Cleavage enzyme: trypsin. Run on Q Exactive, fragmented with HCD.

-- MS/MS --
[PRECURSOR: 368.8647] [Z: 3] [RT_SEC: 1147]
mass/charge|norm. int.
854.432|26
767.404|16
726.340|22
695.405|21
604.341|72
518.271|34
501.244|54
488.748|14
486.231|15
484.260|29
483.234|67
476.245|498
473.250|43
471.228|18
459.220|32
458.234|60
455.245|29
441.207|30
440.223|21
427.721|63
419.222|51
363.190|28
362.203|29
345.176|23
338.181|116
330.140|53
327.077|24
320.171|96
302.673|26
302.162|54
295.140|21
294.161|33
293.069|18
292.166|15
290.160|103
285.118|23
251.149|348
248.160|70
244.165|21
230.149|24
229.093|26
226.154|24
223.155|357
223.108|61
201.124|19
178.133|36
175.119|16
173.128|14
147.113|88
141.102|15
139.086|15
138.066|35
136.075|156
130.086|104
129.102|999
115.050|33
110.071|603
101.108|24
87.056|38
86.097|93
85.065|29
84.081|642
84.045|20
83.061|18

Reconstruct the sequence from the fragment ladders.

Charge 3+ and m/z 368.8647 put the neutral mass of the precursor at 1103.572 Da.

y series, C-terminal residue first, counted from water plus a proton (19.018):
y1 147.113: +128.095 = K
y2 248.160: +101.047 = T
y3 362.203: +114.043 = N
y4 419.222: +57.019 = G
y5 476.245: +57.023 = G
y6 604.341: +128.096 = K
y7 767.404: +163.063 = Y
y8 854.432: +87.028 = S
Taking the last y ion from MH+ leaves 250.15 = a gap that could be H + L/I

Reading the b ions from the N-terminus, with a proton (1.007) as the start:
b2 251.149: +250.142 = a gap that could be H + L/I
b3 338.181: +87.032 = S
b4 501.244: +163.063 = Y

From these steps alone: [250.142 Da]SYKGGNTK.

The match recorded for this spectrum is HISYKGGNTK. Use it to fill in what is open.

250.142 Da is HI, whose residues add up to 250.143.
The whole peptide comes to 1103.572 Da, against 1103.572 measured.

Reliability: confident
Fragment ions:
129.102	y1-H2O
84.081	imm K-NH3
110.071	imm H
476.245	y5
223.155	a2
251.149	b2
136.075	imm Y
338.181	b3
130.086	y1-NH3
320.171	b3-H2O
86.097	imm L/I
147.113	y1
604.341	y6
248.160	y2
483.234	b4-H2O
427.721	y8^2+
458.234	y5-H2O
501.244	b4
330.140	int(GGNT)
419.222	y4
473.250	a4
87.056	imm N
115.050	int(GG)
294.161	y6-NH3^2+
459.220	y5-NH3
484.260	y9^2+
362.203	y3
363.190	parent-NH3^3+
229.093	int(GGN)
854.432	y8
302.673	y6^2+
230.149	y2-H2O
101.108	imm K
345.176	y3-NH3
201.124	int(IS)
471.228	b9-NH3^2+
767.404	y7
292.166	int(YK)
173.128	int(IS-CO)